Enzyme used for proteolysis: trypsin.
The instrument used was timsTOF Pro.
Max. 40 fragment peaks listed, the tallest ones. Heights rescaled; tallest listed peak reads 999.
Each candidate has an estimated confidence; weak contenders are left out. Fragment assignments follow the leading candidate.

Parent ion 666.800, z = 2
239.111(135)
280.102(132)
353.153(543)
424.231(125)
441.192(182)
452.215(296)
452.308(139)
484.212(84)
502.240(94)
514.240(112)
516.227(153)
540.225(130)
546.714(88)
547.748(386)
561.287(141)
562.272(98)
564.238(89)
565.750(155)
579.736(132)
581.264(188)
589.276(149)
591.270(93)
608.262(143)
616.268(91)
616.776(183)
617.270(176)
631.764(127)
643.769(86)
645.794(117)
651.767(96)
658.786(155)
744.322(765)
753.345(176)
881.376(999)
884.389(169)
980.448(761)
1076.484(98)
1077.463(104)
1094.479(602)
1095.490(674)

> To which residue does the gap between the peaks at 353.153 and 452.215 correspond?
Spacing 99.062 -> valine (V), residue mass 99.068.

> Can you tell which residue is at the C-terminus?
Arginine (R).

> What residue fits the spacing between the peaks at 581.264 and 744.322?
Gap 163.058: tyrosine (Y), residue mass 163.063.

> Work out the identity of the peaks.
581.264 [y4] | 744.322 [y5] | 980.448 [y7] | 1094.479 [y8] | 547.748 [y8++] | 239.111 [b2] | 353.153 [b3] | 452.215 [b4] | 589.276 [b5] | 881.376 [b7] | 441.192 [b7++] | 564.238 [y4-NH3] | 1076.484 [y8-H2O] | 1077.463 [y8-NH3] | 1095.490 [y8 iso1]

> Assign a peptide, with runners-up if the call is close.
THNVHYENYR
Estimated probability: 99%
Close rivals: n/a

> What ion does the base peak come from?
m/z 881.376 is labelled b7, which refers to the first 7 residues (THNVHYE), charge 1+.